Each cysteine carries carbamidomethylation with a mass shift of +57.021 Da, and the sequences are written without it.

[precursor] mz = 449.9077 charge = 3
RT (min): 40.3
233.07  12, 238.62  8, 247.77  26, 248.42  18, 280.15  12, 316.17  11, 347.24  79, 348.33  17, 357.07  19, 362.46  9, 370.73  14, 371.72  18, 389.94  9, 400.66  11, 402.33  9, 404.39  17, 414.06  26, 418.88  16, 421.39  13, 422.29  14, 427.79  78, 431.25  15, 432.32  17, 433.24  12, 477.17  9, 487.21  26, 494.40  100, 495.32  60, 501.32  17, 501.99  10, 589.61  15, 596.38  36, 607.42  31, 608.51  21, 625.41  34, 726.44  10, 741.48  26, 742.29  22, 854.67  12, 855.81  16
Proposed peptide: VGDKPIMLFN(deam)GR
Est. probability: 50%
Alternatives: none
Neutral mass: 1346.701 Da
Marked peaks:
  347.24 y3
  494.40 y4
  247.77 y4++
  607.42 y5
  596.38 y10++
  741.48 b7
  854.67 b8
  427.79 b8++
  501.32 b9++
  362.46 b7-H2O++
  418.88 b8-H2O++

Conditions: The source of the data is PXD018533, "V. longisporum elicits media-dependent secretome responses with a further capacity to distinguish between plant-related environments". The sample was taken from Verticillium longisporum. Recorded for this sample: strain: Vl43; material: culture supernatant (exoproteome); medium: simulated xylem medium; time: 4 days in test medium after 4 days pre-culture. The peptides result from digestion with trypsin. Which instrument and fragmentation? LTQ Orbitrap Velos and CID. Low-resolution MS/MS; allow 0.5 m/z on fragment masses.